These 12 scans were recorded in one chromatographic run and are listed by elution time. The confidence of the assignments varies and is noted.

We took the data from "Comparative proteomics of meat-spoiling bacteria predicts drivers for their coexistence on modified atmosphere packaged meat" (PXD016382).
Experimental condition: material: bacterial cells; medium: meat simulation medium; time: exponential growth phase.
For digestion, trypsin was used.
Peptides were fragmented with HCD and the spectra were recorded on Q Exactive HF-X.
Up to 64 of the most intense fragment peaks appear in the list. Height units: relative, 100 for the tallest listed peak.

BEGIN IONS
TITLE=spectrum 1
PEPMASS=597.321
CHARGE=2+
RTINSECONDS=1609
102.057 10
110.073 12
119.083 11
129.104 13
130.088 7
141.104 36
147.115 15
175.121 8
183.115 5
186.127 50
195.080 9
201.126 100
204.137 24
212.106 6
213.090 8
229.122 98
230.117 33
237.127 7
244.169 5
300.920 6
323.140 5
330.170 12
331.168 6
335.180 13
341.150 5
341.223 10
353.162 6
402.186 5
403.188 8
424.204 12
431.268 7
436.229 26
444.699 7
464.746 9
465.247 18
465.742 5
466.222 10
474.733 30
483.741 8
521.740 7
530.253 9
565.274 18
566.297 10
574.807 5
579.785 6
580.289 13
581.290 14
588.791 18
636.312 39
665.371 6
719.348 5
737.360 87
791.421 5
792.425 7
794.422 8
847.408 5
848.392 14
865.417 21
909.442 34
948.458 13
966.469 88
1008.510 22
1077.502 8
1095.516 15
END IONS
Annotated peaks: 147.115: y1 +K | 431.268: y5 | 665.371: y7 +AY | 794.422: y8 +E | 909.442: y9 +D | 1008.510: y10 +V | 948.458: b9 | 474.733: b9^2+ | 129.104: y1-18 | 130.088: y1-17 | 402.186: b7-17^2+ | 466.222: b9-17^2+ | 102.057: immonium E
First choice: K[Carbamidomethyl]VDEAYGAGVK, probability 60%; else [Carbamidomethyl]-KVDEAYGAGVK, probability 30%
The peaks do not settle the modification site.
Organism: Brochothrix thermosphacta; Measured neutral mass: 1192.627 Da

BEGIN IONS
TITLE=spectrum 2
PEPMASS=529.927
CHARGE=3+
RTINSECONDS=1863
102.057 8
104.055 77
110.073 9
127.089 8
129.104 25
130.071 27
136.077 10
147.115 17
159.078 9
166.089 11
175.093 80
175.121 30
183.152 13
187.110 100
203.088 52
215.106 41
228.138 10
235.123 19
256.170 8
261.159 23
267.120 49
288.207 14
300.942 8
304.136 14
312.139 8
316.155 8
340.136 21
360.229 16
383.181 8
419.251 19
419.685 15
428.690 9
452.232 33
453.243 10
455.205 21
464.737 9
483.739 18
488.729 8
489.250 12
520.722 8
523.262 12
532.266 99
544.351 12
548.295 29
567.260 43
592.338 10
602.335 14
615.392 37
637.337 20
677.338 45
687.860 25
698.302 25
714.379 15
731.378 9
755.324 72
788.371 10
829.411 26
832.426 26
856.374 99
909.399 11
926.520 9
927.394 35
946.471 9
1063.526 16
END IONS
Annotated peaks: 175.121: y1 +R | 288.207: y2 +L | 419.251: y3 +M | 548.295: y4 +E | 677.338: y5 +E | 453.243: b4 | 788.371: y6-17 | 383.181: b7-18^2+ | 102.057: immonium E | 104.055: immonium M | 110.073: immonium H
First choice: LTHTQSN[Deamidated]QEEMLR, probability 60%; else LTHTQ[Deamidated]SNQEEMLR, probability 15%; else LTHTQSNQ[Deamidated]EEMLR, probability 10%
The peaks do not settle the modification site.
Organism: Brochothrix thermosphacta; Measured neutral mass: 1586.759 Da

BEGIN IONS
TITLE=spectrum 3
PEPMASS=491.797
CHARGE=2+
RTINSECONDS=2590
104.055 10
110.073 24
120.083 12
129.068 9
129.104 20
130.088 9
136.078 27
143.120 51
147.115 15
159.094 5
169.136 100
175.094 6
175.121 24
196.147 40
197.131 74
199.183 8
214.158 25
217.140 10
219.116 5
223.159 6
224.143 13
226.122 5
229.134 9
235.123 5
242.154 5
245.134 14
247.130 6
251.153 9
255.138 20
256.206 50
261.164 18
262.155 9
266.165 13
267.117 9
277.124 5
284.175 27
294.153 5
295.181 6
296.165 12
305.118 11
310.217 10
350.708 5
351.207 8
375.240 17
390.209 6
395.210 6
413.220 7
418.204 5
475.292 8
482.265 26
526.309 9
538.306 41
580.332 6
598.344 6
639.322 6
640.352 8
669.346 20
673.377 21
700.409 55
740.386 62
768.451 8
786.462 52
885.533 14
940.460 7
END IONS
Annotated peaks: 147.115: y1 +K | 284.175: y2 +H | 413.220: y3 +E | 526.309: y4 +L | 673.377: y5 +F | 786.462: y6 +L | 885.533: y7 +V | 197.131: b2 +PV | 310.217: b3 +L | 129.104: y1-18 | 130.088: y1-17 | 266.165: y2-18 | 395.210: y3-18 | 768.451: y6-18 | 169.136: a2 | 390.209: int FLE | 110.073: immonium H | 120.083: immonium F
First choice: PVLFLEHK, probability 99%
Calculated mass: 981.5648 Da; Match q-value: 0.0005; Organism: Brochothrix thermosphacta; Measured neutral mass: 981.579 Da; Specificity: one end was not made by the enzyme

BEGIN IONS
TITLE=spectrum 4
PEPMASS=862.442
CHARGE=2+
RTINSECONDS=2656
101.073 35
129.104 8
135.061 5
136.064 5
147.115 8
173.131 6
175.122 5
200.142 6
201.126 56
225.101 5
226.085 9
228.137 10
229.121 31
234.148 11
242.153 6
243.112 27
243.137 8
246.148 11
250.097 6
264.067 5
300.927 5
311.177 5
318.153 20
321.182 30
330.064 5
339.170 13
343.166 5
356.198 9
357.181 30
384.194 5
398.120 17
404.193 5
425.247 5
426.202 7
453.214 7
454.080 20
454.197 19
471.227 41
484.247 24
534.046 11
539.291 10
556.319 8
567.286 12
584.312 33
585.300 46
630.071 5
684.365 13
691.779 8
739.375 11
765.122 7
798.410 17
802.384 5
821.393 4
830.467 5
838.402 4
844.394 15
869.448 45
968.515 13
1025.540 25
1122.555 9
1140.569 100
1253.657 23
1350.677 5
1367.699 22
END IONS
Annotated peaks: 147.115: y1 +K | 234.148: y2 +S | 321.182: y3 +S | 484.247: y4 +Y | 585.300: y5 +T | 684.365: y6 +V | 798.410: y7 +N | 869.448: y8 +A | 968.515: y9 +V | 1025.540: y10 +G | 1140.569: y11 +N[Deamidated] | 1253.657: y12 +L | 1367.699: y13 +N | 229.121: b2 +DL | 357.181: b3 +Q | 471.227: b4 +N | 584.312: b5 +L | 129.104: y1-18 | 1350.677: y13-17 | 739.375: y14-18^2+ | 339.170: b3-18 | 453.214: b4-18 | 454.197: b4-17 | 567.286: b5-17 | 838.402: b8-17 | 1122.555: b11-17 | 201.126: a2 | 556.319: a5 | 200.142: int NL-28 | 228.137: int NL | 242.153: int LQ | 243.112: int QN | 343.166: int NLN[Deamidated] | 356.198: int LQN | 101.073: immonium Q
First choice: DLQNLN[Deamidated]GVANVTYSSK, probability 99%
Calculated mass: 1722.8424 Da; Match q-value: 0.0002; Measured neutral mass: 1722.869 Da

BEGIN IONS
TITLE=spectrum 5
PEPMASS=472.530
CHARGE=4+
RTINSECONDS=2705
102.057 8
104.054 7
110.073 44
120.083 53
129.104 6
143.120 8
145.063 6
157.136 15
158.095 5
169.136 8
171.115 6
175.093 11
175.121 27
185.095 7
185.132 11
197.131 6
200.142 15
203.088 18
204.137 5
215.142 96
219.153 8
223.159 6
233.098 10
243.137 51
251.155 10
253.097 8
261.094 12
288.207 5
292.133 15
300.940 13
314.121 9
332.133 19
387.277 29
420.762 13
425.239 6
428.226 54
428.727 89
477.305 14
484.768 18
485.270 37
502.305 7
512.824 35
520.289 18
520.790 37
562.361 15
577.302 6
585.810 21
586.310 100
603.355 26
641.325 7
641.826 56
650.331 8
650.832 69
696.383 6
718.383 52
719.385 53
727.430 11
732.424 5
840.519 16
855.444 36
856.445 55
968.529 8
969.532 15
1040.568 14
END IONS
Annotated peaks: none
First choice: not identified
Measured neutral mass: 1886.091 Da

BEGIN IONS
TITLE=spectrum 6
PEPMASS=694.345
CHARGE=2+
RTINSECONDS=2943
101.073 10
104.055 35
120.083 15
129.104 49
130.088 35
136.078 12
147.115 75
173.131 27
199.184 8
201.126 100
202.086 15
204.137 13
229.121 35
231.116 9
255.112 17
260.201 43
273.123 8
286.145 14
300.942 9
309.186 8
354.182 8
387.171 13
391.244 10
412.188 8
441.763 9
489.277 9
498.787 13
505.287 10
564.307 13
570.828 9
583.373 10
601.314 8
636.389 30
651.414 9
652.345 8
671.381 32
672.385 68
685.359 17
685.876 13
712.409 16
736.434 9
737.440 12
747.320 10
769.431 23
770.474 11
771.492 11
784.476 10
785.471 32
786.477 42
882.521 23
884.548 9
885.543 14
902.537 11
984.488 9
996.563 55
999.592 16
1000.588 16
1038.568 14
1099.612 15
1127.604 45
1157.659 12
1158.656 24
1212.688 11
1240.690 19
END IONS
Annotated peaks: none
First choice: no reliable match
Measured neutral mass: 1386.675 Da

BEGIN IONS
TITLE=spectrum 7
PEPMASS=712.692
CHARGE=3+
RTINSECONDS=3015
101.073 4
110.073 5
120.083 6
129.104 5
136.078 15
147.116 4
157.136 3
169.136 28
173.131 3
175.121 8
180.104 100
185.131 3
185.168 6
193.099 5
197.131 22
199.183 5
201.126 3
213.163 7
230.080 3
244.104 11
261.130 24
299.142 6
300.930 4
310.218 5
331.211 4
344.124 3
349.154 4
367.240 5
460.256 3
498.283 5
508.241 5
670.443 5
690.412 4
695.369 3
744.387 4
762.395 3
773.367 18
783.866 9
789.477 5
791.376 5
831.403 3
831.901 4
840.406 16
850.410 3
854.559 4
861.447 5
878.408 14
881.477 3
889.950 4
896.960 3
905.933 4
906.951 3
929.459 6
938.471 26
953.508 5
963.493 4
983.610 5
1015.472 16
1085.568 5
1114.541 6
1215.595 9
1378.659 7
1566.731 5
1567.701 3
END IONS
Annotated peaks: 175.121: y1 +R | 331.211: y3 +GV | 460.256: y4 +E | 791.376: y6 +W[Oxidation]E | 878.408: y7 +S | 1015.472: y8 +H | 508.241: y8^2+ | 1114.541: y9 +V | 1215.595: y10 +T | 1378.659: y11 +Y | 1566.731: y13 +GM | 783.866: y13^2+ | 840.406: y14^2+ +L | 889.950: y15^2+ +V | 938.471: y16^2+ +P | 261.130: b2 +LM[Oxidation] | 773.367: y6-18 | 831.403: y14-18^2+ | 831.901: y14-17^2+ | 929.459: y16-18^2+ | 197.131: b2-64 | 310.218: int PVL | 367.240: int PVLG | 498.283: int PVLGM | 110.073: immonium H | 136.078: immonium Y
First choice: LM[Oxidation]PVLGMYTVHSW[Oxidation]EEGVR, probability 75%
Measured neutral mass: 2135.054 Da

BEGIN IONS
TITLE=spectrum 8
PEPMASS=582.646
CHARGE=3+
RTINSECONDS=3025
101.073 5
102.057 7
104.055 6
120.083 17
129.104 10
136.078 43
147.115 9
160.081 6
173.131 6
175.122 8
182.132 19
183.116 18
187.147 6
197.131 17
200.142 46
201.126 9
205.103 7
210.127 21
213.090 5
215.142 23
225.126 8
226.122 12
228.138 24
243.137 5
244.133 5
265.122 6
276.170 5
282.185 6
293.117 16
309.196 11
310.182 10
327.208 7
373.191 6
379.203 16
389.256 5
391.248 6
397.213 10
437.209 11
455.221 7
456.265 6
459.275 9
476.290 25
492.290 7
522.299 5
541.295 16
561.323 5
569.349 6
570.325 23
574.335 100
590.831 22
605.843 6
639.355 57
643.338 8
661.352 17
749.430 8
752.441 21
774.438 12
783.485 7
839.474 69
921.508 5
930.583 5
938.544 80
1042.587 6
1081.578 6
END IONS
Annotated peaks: 147.115: y1 +K | 456.265: y4 +TAH | 569.349: y5 +I | 783.485: y7 +TL | 1042.587: y10 +GAM | 570.325: y11^2+ +P | 605.843: y12^2+ +A | 243.137: b2 +EL | 129.104: y1-18 | 276.170: y5-18^2+ | 561.323: y11-18^2+ | 225.126: b2-18 | 102.057: a1 | 215.142: a2 | 104.055: immonium M | 136.078: immonium Y
First choice: ELYEAPGAMTLITAHK via the M+1 peak, probability 95%
Calculated mass: 1743.8866 Da; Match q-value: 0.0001; Organism: Brochothrix thermosphacta; Measured neutral mass: 1744.916 Da (M+1 peak)

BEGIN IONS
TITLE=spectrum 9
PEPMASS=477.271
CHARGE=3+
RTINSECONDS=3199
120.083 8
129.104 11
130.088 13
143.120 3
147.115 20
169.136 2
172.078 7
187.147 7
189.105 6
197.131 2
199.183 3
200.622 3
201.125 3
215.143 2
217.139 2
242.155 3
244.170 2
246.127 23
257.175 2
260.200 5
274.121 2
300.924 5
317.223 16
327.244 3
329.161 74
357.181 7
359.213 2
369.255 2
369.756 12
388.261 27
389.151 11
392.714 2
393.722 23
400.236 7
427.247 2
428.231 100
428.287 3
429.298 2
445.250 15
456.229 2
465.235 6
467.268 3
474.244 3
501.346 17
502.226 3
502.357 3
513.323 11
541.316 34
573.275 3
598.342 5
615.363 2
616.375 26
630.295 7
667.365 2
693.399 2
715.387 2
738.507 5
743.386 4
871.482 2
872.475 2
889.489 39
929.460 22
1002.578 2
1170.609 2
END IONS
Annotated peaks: 147.115: y1 +K | 260.200: y2 +I | 317.223: y3 +G | 388.261: y4 +A | 501.346: y5 +I | 616.375: y6 +D | 889.489: y9 +GS[Dehydrated]F | 445.250: y9^2+ | 1002.578: y10 +L | 329.161: b3 +RGD | 428.231: b4 +V | 541.316: b5 +L | 598.342: b6 +G | 667.365: b7 +S[Dehydrated] | 929.460: b9 +FD | 465.235: b9^2+ | 1170.609: b12 +IAG | 129.104: y1-18 | 130.088: y1-17 | 871.482: y9-18 | 456.229: b9-18^2+ | 400.236: a4 | 513.323: a5 | 242.155: int IAG | 274.121: int GS[Dehydrated]F | 357.181: int DIAG | 389.151: int GS[Dehydrated]FD | 120.083: immonium F
First choice: RGDVLGS[Dehydrated]FDIAGIK, probability 85%
Calculated mass: 1428.7725 Da; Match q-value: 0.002; Measured neutral mass: 1428.791 Da

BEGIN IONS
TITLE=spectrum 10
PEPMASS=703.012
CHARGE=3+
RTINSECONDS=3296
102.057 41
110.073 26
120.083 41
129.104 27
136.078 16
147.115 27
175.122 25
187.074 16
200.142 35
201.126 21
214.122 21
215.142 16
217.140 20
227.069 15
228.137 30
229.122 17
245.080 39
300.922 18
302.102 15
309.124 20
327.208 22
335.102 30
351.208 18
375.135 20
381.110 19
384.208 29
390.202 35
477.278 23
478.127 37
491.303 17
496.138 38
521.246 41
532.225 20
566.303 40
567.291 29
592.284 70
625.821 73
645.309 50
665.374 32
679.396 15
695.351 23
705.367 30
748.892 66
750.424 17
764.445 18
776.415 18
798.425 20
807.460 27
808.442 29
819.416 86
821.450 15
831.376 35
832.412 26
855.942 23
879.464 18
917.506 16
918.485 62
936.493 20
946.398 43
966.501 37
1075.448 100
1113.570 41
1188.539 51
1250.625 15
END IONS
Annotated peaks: 147.115: y1 +K | 390.202: y3 +NE | 521.246: y4 +M | 592.284: y5 +A | 705.367: y6 +L | 819.416: y7 +N | 918.485: y8 +V | 532.225: b4 | 645.309: b5 +I | 831.376: b7 +GE | 946.398: b8 +D | 1075.448: b9 +E | 1188.539: b10 +L | 129.104: y1-18 | 302.102: int GED | 327.208: int LVN | 375.135: int MNE | 102.057: immonium E
First choice: REDMIGEDELVNLAMNEK via the M+1 peak, probability 99%
Calculated mass: 2104.9769 Da; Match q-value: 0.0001; Measured neutral mass: 2106.014 Da (M+1 peak)

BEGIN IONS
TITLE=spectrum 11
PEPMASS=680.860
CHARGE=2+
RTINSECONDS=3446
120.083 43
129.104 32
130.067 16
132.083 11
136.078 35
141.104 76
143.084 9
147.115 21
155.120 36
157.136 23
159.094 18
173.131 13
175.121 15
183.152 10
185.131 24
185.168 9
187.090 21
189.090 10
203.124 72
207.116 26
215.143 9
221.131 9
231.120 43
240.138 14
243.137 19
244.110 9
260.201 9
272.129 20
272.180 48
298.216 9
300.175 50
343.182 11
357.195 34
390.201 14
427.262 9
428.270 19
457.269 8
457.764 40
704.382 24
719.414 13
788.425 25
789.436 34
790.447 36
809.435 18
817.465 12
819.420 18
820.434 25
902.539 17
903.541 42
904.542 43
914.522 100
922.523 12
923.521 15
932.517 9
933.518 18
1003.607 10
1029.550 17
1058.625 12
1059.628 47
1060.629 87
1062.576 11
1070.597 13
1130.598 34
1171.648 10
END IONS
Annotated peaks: 175.121: y1 +R | 704.382: y6 | 817.465: y7 +I | 914.522: y8 +P | 457.764: y8^2+ | 1029.550: y9 +D | 1130.598: y10 +T | 231.120: b2 +VM | 203.124: a2 | 120.083: immonium F
First choice: VMTDPIAD[Dehydrated]FLTR, probability 50%; else VMTDPIADFLT[Dehydrated]R, probability 40%
The peaks do not settle the modification site.
Measured neutral mass: 1359.705 Da

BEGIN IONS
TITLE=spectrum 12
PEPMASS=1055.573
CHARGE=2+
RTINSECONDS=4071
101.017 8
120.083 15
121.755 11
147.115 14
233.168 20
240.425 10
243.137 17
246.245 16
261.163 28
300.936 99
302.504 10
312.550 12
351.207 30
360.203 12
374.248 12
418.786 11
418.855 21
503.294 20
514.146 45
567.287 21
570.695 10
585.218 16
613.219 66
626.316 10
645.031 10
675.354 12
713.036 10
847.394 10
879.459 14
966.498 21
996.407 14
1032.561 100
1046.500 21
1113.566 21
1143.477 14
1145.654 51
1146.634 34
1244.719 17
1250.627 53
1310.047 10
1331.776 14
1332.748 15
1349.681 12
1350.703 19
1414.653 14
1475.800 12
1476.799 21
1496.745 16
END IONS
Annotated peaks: 360.203: y3 +GQR | 1032.561: y9 | 1145.654: y10 +L | 1244.719: y11 +V | 1475.800: y14 +GSS | 261.163: b2 +LF | 374.248: b3 +L | 503.294: b4 +E | 233.168: a2 | 120.083: immonium F | 1476.799: y14 isotope
First choice: LFLEMGSSVLPFSVLEGQR via the M+1 peak, probability 90%
Calculated mass: 2108.0976 Da; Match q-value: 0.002; Measured neutral mass: 2109.131 Da (M+1 peak)